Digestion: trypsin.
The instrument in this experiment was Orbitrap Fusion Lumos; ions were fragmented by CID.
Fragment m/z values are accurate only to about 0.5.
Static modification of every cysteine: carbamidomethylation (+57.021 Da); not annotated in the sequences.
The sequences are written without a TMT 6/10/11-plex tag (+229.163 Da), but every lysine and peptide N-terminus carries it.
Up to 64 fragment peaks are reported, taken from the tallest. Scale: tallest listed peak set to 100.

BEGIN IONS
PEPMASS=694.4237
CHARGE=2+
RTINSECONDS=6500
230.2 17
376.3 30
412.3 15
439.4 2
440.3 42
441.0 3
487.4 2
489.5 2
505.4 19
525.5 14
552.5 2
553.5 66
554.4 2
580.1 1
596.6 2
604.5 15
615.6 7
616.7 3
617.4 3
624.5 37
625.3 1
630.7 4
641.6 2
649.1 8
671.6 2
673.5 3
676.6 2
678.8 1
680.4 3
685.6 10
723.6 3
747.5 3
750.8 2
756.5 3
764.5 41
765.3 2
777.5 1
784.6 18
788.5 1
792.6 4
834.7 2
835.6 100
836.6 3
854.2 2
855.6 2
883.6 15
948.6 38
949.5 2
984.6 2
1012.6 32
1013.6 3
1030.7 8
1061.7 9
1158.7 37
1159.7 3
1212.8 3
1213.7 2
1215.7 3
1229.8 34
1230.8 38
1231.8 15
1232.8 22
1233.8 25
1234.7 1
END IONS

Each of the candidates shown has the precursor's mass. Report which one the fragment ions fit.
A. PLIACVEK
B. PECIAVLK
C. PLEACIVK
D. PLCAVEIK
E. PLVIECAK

Answer: A, PLIACVEK. Matched b and y fragment ions: 13 for A, 5 for B, 5 for C, 8 for D and 5 for E.

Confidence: 99%
Fragment matches: 376.3 y1+ | 505.4 y2+ | 604.5 y3+ | 764.5 y4+ | 835.6 y5+ | 948.6 y6+ | 1061.7 y7+ | 440.3 b2+ | 553.5 b3+ | 624.5 b4+ | 784.6 b5+ | 883.6 b6+ | 1012.6 b7+ | 487.4 y2-H2O+ | 747.5 y4-NH3+ | 412.3 a2+ | 525.5 a3+ | 756.5 a5+ | 855.6 a6+ | 984.6 a7+ | 685.6 precursor-H2O++ | 554.4 b3+ iso1 | 765.3 y4+ iso1 | 836.6 y5+ iso1 | 949.5 y6+ iso1 | 1013.6 b7+ iso1